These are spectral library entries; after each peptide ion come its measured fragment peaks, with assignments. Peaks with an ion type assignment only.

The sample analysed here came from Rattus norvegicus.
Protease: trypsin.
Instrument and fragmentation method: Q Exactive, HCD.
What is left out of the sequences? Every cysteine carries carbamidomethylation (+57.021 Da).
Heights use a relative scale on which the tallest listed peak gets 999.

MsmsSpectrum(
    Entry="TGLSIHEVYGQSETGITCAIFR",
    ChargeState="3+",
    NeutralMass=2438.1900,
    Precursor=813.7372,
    mz=[159.0761, 175.1194, 186.0875, 189.0872, 199.0719, 217.0818, 221.0927, 229.1185, 255.1094, 262.0860, 267.1099, 272.1607, 273.1195, 288.1198, 300.1202, 305.1618, 318.1306, 322.1869, 333.1237, 341.1809, 349.1501, 359.1940, 366.1780, 384.1942, 435.2722, 446.2066, 454.2664, 460.2428, 467.2237, 506.3072, 581.3436, 609.3322, 618.8014, 627.8034, 666.3395, 710.3843, 720.3592, 738.3757, 767.3857, 809.4533, 819.4293, 837.4464, 880.4725, 887.4317, 937.4916, 972.5133, 982.4887, 1000.5078, 1038.5387, 1057.5309, 1149.5591, 1167.5812, 1185.5898, 1236.5941, 1254.6128, 1272.6097, 1383.6448, 1384.6514, 1502.6919, 1559.7245],
    intensity=[76, 150, 97, 41, 62, 113, 28, 32, 52, 30, 26, 76, 35, 25, 61, 48, 59, 204, 28, 58, 81, 27, 41, 37, 100, 25, 26, 25, 38, 157, 25, 87, 30, 28, 352, 28, 38, 176, 999, 43, 53, 434, 219, 30, 774, 53, 30, 309, 650, 185, 56, 180, 209, 67, 283, 52, 27, 27, 28, 58],
    ion=["b2+", "y1+", "internal-GQ", "internal-SE-CO", "internal-SE-H2O", "internal-SE", "internal-YG", "internal-EV", "internal-GQS-H2O", "internal-TC", "internal-HE", "b3+", "internal-GQS", "internal-ETG", "internal-SET-H2O", "y2-NH3+", "internal-SET", "y2+", "internal-TCA", "b4-H2O+", "internal-YGQ", "b4+", "internal-HEV", "y6++", "y3+", "internal-ITCA", "b5-H2O+", "y8-H2O++", "internal-SIHE", "y4+", "a6+", "b6+", "y11-H2O++", "y11++", "y5+", "a7+", "y13++", "b7+", "y6+", "a8+", "b8-H2O+", "b8+", "y7+", "b17++", "y8+", "a9+", "b9-H2O+", "b9+", "y9+", "b10+", "y10-H2O+", "y10+", "b11+", "y11-H2O+", "y11+", "b12+", "b13-H2O+", "b13-NH3+", "b14+", "b15+"]
)
Certainty: firm, 99%

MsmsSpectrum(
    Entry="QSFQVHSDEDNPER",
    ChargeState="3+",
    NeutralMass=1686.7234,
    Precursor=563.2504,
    mz=[157.1097, 158.0927, 175.1189, 188.1017, 216.0978, 286.1534, 401.2151, 473.2150, 515.2562, 572.2794, 630.2836, 654.7788, 759.3206, 874.3553, 961.3818, 1098.4424],
    intensity=[105, 115, 999, 104, 138, 162, 388, 195, 353, 201, 170, 123, 161, 211, 407, 174],
    ion=["y1-H2O+", "y1-NH3+", "y1+", "a2+", "b2+", "y2-H2O+", "y3+", "b4-H2O+", "y4+", "b5-H2O+", "y5+", "y11-NH3++", "y6+", "y7+", "y8+", "y9+"]
)
Certainty: firm, 99%